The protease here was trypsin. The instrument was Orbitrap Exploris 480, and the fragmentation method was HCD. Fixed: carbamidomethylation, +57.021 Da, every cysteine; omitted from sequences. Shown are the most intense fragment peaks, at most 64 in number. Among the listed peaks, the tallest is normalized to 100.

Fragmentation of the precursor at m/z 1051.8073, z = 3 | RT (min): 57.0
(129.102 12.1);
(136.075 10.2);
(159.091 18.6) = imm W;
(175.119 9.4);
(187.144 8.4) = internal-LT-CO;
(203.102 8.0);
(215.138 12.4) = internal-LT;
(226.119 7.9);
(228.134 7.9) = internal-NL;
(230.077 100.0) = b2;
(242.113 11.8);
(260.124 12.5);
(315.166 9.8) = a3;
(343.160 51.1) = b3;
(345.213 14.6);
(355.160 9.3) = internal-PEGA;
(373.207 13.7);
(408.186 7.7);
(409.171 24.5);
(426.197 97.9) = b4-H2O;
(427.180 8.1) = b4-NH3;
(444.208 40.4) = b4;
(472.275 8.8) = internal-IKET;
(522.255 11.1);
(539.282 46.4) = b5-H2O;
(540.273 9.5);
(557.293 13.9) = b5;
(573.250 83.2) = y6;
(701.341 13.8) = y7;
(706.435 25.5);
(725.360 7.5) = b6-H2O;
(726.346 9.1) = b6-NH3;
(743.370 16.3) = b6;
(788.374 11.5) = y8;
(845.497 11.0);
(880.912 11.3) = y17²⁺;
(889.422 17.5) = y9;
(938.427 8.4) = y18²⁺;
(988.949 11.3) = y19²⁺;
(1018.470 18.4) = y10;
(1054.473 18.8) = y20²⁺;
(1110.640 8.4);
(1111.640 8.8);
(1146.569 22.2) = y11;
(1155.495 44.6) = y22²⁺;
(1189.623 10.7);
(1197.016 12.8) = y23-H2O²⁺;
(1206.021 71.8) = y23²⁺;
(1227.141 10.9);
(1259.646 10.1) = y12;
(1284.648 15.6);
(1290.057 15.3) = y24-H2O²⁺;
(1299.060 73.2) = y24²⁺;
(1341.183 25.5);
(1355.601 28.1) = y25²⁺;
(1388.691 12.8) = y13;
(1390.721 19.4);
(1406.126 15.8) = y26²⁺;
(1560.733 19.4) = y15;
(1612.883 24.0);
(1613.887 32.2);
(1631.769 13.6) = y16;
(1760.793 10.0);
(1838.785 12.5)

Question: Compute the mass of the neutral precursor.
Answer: 3152.400 Da, from (m/z − 1.00728) × 3.

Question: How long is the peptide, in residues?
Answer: Its length is 29 residues.

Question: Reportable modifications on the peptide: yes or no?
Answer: No, none.

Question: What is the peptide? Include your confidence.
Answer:
1. DNLTLWTSDMTDEAGDEIKETSKPEGAAE (prob. 99%)